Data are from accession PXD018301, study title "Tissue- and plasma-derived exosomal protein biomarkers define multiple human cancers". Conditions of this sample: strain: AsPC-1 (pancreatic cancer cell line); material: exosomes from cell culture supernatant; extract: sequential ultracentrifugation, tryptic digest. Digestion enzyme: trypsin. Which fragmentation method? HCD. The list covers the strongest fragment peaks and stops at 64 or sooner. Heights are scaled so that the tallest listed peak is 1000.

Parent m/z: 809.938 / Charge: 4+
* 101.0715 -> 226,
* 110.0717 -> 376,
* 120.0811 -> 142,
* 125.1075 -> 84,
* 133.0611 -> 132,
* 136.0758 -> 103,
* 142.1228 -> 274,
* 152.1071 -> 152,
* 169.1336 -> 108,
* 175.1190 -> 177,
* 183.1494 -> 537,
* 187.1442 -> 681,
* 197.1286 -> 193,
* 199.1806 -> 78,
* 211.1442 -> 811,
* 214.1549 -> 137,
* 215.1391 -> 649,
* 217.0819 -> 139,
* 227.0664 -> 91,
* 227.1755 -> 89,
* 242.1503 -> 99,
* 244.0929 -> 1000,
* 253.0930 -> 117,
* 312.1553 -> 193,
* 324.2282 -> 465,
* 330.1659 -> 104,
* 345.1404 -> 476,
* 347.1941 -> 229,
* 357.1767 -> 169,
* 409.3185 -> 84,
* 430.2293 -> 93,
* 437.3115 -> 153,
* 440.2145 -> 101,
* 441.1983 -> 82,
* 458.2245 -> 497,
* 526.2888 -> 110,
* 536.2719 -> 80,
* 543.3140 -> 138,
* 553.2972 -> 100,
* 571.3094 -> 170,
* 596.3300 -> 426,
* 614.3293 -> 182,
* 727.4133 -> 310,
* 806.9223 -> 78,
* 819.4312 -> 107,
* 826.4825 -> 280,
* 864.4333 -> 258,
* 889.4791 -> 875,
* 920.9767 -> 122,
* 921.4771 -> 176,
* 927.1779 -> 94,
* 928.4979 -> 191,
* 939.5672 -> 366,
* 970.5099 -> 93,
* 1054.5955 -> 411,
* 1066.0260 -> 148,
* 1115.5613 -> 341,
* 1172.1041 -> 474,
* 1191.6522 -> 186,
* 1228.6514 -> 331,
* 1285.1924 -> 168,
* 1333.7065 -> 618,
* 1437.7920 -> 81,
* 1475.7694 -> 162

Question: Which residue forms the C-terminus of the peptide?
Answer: R (arginine).

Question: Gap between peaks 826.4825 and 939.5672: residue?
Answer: The distance between the peaks is 113.0847, which fits the residue mass of leucine or isoleucine (L/I), 113.0841.

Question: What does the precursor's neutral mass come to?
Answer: The value is 3235.723 Da, the product of (m/z − 1.00728) and 4.

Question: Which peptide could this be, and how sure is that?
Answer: LTDQLPLIIVC[Carbamidomethyl]DRFDFVHDLVLYLYR
Assignment confidence: 99%

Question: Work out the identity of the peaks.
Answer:
101.0715  immonium Q
110.0717  immonium H
120.0811  immonium F
136.0758  immonium Y
175.1190  y1
183.1494  LP-CO internal
187.1442  a2
197.1286  b2-H2O
199.1806  LI-CO internal
211.1442  LP internal
214.1549  QL-CO internal
215.1391  b2
217.0819  TD internal
227.1755  LI internal
242.1503  QL internal
244.0929  DQ internal
253.0930  HD internal
312.1553  b3-H2O
324.2282  LPL internal
330.1659  b3
345.1404  TDQ internal
357.1767  DQL internal
430.2293  a4
437.3115  LPLI internal
440.2145  b4-H2O
441.1983  b4-NH3
458.2245  b4
543.3140  a5
553.2972  b5-H2O
571.3094  b5
596.3300  y9++
614.3293  y4
727.4133  y5
819.4312  y19+++
826.4825  y6
889.4791  y21+++
927.1779  y22+++
928.4979  y14++
939.5672  y7
1054.5955  y8
1066.0260  y16++
1115.5613  y17++
1172.1041  y18++
1191.6522  y9
1228.6514  y19++
1285.1924  y20++
1333.7065  y21++
1437.7920  y11

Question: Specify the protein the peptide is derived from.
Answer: Clathrin heavy chain 1 (CLTC, Q00610, Homo sapiens), residues 768 to 793; number of other genes with the same peptide: 2.